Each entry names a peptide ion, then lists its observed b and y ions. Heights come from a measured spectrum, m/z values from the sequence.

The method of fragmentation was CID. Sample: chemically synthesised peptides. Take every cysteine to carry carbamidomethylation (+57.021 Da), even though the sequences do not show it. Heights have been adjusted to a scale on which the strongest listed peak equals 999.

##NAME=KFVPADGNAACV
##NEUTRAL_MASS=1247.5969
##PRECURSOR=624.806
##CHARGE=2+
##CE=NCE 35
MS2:
276.171; 20 "b2" / 278.117; 130 "y2"
349.154; 30 "y3" / 358.192; 40 "b7^2"
375.239; 539 "b3" / 420.191; 10 "y4"
472.292; 10 "b4" / 486.251; 30 "b10^2"
534.234; 10 "y5" / 543.329; 60 "b5"
566.266; 340 "b11^2" / 591.255; 60 "y6"
658.356; 60 "b6" / 706.282; 30 "y7"
777.320; 10 "y8" / 829.420; 40 "b8"
874.372; 999 "y9" / 900.457; 70 "b9"
971.495; 290 "b10" / 973.441; 40 "y10"
1131.525; 20 "b11"

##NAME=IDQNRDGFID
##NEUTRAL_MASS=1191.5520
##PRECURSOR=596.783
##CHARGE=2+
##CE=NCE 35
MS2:
229.118; 40 "b2" / 247.129; 200 "y2"
357.177; 30 "b3" / 394.197; 30 "y3"
451.219; 50 "y4" / 471.220; 20 "b4"
473.723; 450 "b8^2" / 482.728; 200 "y8^2"
530.265; 849 "b9^2" / 540.241; 50 "y9^2"
566.246; 70 "y5" / 627.321; 160 "b5"
722.347; 50 "y6" / 742.348; 70 "b6"
799.369; 70 "b7" / 836.390; 80 "y7"
946.438; 999 "b8" / 964.448; 60 "y8"
1059.522; 20 "b9" / 1079.475; 40 "y9"

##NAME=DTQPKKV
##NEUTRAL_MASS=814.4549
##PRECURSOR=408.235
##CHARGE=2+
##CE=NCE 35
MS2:
217.082; 92 "b2" / 246.181; 126 "y2"
300.197; 46 "y5^2" / 345.140; 34 "b3"
349.695; 69 "b6^2" / 350.721; 999 "y6^2"
374.276; 57 "y3" / 471.329; 678 "y4"
599.388; 69 "y5" / 698.383; 149 "b6"

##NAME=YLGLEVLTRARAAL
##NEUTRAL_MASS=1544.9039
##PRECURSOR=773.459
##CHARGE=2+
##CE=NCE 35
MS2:
274.176; 20 "y3" / 277.155; 143 "b2"
334.176; 336 "b3" / 379.735; 31 "y7^2"
430.277; 92 "y4" / 436.277; 31 "y8^2"
447.260; 71 "b4" / 485.811; 714 "y9^2"
501.314; 316 "y5" / 523.306; 51 "b9^2"
550.333; 122 "y10^2" / 576.303; 122 "b5"
606.875; 122 "y11^2" / 635.385; 387 "y12^2"
636.875; 999 "b11^2" / 657.415; 520 "y6"
672.393; 265 "b12^2" / 675.371; 235 "b6"
691.928; 296 "y13^2" / 707.912; 673 "b13^2"
758.463; 265 "y7" / 788.455; 82 "b7"
871.547; 265 "y8" / 889.503; 61 "b8"
970.616; 102 "y9" / 1045.604; 214 "b9"
1099.658; 112 "y10" / 1116.641; 133 "b10"
1212.742; 41 "y11" / 1269.764; 82 "y12"

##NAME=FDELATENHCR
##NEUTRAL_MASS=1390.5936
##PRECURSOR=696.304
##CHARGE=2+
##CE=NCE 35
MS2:
263.103; 180 "b2" / 335.150; 170 "y2"
358.151; 100 "y5^2" / 392.145; 310 "b3"
408.674; 50 "y6^2" / 444.193; 80 "y7^2"
472.209; 180 "y3" / 500.735; 210 "y8^2"
505.229; 140 "b4" / 565.256; 629 "y9^2"
576.266; 80 "b5" / 586.251; 430 "y4"
622.770; 150 "y10^2" / 677.314; 30 "b6"
715.294; 380 "y5" / 806.357; 30 "b7"
816.342; 999 "y6" / 887.379; 959 "y7"
920.400; 20 "b8" / 1000.463; 170 "y8"
1057.458; 140 "b9" / 1129.505; 50 "y9"
1217.489; 60 "b10"

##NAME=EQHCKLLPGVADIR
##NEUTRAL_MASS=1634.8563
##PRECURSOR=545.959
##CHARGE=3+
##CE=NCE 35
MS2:
175.119; 36 "y1" / 258.108; 12 "b2"
288.203; 999 "y2" / 364.208; 795 "y7^2"
395.167; 12 "b3" / 398.692; 24 "b6^2"
403.230; 12 "y3" / 420.751; 48 "y8^2"
455.234; 541 "b7^2" / 474.267; 48 "y4"
503.761; 48 "b8^2" / 532.271; 36 "b9^2"
573.336; 108 "y5" / 581.805; 72 "b10^2"
617.324; 24 "b11^2" / 621.355; 48 "y11^2"
630.357; 84 "y6" / 674.838; 867 "b12^2"
689.885; 132 "y12^2" / 727.410; 638 "y7"
796.377; 24 "b6" / 909.461; 253 "b7"

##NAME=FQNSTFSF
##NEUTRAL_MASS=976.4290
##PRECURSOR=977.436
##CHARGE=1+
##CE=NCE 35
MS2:
276.134; 24 "b2" / 390.177; 110 "b3"
400.187; 24 "y3" / 477.209; 97 "b4"
501.234; 49 "y4" / 578.257; 268 "b5"
588.266; 37 "y5" / 702.309; 292 "y6"
725.325; 658 "b6" / 812.357; 999 "b7"
830.368; 61 "y7"

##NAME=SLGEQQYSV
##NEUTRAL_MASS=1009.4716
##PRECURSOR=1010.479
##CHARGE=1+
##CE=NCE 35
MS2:
368.182; 30 "y3" / 387.187; 30 "b4"
496.240; 80 "y4" / 515.246; 80 "b5"
624.299; 90 "y5" / 643.305; 300 "b6"
753.341; 60 "y6" / 806.368; 999 "b7"
810.363; 150 "y7" / 893.400; 519 "b8"

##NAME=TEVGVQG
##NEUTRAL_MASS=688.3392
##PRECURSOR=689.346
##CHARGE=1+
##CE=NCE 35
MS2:
204.098; 40 "y2" / 231.098; 40 "b2"
303.166; 30 "y3" / 330.166; 50 "b3"
360.188; 90 "y4" / 387.187; 110 "b4"
459.256; 579 "y5" / 486.256; 999 "b5"
614.314; 589 "b6"

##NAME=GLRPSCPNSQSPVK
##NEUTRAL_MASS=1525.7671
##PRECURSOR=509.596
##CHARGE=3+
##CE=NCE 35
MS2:
171.113; 10 "b2" / 256.153; 40 "b5^2"
323.182; 20 "y6^2" / 327.214; 480 "b3"
336.168; 350 "b6^2" / 343.234; 50 "y3"
384.695; 90 "b7^2" / 424.267; 20 "b4"
428.730; 999 "y8^2" / 430.266; 120 "y4"
441.716; 340 "b8^2" / 485.232; 110 "b9^2"
549.261; 80 "b10^2" / 558.325; 150 "y5"
592.777; 90 "b11^2" / 600.788; 100 "y11^2"
641.304; 30 "b12^2" / 645.357; 240 "y6"
671.329; 719 "b6" / 678.838; 130 "y12^2"
690.838; 130 "b13^2" / 759.400; 50 "y7"
856.452; 200 "y8" / 882.425; 30 "b8"

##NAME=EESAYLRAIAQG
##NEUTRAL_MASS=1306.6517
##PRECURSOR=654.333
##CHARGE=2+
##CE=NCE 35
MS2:
204.098; 80 "y2" / 259.092; 60 "b2"
275.135; 320 "y3" / 346.124; 10 "b3"
388.219; 40 "y4" / 417.162; 50 "b4"
459.256; 60 "y5" / 460.727; 20 "b8^2"
517.269; 50 "b9^2" / 525.291; 50 "y10^2"
552.788; 100 "b10^2" / 580.225; 80 "b5"
589.812; 30 "y11^2" / 615.357; 250 "y6"
616.817; 629 "b11^2" / 693.309; 60 "b6"
728.441; 270 "y7" / 849.410; 100 "b7"
891.505; 170 "y8" / 920.447; 110 "b8"
962.542; 50 "y9" / 1033.531; 999 "b9"
1049.574; 150 "y10" / 1104.568; 450 "b10"